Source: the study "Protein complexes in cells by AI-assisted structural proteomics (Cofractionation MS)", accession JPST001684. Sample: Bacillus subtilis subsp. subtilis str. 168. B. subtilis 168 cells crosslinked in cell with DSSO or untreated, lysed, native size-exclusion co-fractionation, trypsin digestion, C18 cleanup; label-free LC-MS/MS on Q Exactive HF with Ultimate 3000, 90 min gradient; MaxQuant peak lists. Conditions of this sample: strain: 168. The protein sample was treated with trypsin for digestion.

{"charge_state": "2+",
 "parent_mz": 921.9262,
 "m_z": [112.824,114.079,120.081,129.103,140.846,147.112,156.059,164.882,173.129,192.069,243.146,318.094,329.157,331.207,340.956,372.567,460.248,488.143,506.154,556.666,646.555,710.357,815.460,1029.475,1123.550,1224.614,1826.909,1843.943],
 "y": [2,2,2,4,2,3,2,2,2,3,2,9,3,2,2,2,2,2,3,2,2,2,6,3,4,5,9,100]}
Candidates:
- SDDMGITAENVTVDFTK (high, 90%)
PTMs: none | Formula: C77H123N19O31S | Monoisotopic mass: 1841.8353 Da | Error: +1.4 ppm | Matched intensity: 18% | Backbone bonds with an ion: 5 of 16 | Protein: Dihydrolipoyl dehydrogenase (pdhD, P21880) | Position in protein: 71-87 | Protein's organism: Bacillus subtilis | Neutral mass: 1841.838 Da | Specificity: one end was not made by the enzyme | Order not fixed by the main ion series: S1-D3, M4-G5, A8-T16
Peak annotations: 120.081 is imm F, 129.103 is y1-H2O, 147.112 is y1, 318.094 is b3, 488.143 is b5-H2O, 506.154 is b5, 1123.550 is y10, 1224.614 is y11